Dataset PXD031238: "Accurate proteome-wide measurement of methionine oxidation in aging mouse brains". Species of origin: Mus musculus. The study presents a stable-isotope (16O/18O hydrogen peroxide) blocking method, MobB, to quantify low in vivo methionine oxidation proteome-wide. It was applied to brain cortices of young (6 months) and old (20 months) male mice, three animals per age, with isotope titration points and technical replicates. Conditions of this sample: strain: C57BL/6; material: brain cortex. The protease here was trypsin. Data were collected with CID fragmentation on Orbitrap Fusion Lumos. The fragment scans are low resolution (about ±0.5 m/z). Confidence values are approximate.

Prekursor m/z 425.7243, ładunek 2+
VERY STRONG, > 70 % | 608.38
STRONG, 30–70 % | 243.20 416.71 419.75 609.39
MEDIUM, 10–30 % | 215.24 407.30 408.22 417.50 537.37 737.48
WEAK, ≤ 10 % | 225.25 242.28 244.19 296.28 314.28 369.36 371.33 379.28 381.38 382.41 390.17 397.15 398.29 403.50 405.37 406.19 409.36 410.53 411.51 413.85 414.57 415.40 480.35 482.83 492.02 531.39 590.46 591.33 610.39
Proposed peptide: IEAGTFGR
Chance of being right: 0.99
PTMs: none
Formula: C37H59N11O12
Matched intensity: 63%
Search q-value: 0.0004
From protein: Palmitoyltransferase ZDHHC8 (Zdhhc8, Q5Y5T5)
Order taken from the database: F6-R8
Marked peaks:
379.28 → y(3)
480.35 → y(4)
537.37 → y(5)
608.38 → y(6)
737.48 → y(7)
369.36 → y(7)++
243.20 → b(2)
314.28 → b(3)
371.33 → b(4)
590.46 → y(6)-H2O
225.25 → b(2)-H2O
296.28 → b(3)-H2O
215.24 → a(2) or y(2)-NH3
416.71 → precursor-H2O++
609.39 → y(6) 13C